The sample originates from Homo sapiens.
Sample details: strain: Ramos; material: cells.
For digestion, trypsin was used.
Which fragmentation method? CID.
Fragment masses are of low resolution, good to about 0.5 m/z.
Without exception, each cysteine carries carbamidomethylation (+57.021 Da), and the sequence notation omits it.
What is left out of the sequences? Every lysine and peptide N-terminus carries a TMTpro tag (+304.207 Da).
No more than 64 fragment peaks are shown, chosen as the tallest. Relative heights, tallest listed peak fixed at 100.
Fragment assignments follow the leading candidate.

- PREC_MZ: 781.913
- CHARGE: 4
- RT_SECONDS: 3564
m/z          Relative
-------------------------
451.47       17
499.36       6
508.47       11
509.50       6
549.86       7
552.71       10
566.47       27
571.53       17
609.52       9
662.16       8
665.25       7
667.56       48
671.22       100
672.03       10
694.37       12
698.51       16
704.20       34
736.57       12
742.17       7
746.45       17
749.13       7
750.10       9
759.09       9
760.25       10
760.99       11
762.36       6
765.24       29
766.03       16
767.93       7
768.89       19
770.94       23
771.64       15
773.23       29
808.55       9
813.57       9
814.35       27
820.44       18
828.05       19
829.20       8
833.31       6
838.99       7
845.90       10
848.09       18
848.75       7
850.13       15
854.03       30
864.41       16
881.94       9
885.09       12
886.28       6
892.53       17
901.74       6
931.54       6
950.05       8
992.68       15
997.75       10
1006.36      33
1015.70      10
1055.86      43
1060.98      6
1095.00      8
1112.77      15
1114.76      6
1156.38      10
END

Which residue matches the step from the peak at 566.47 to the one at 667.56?
The spacing of 101.09 matches threonine (T), whose residue mass is 101.05.

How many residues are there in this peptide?
The peptide is 19 residues long.

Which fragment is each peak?
451.47: y1
566.47: y2
667.56: y3
901.74: y5
1015.70: y6
508.47: y6^2
1114.76: y7
671.22: y9^2
762.36: b4
828.05: b9^2
892.53: b10^2
1006.36: b12^2
1055.86: b13^2
1112.77: b14^2
1156.38: b15^2

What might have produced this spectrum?
SQQNDCANKENIVNSFTDK (prob. 99%)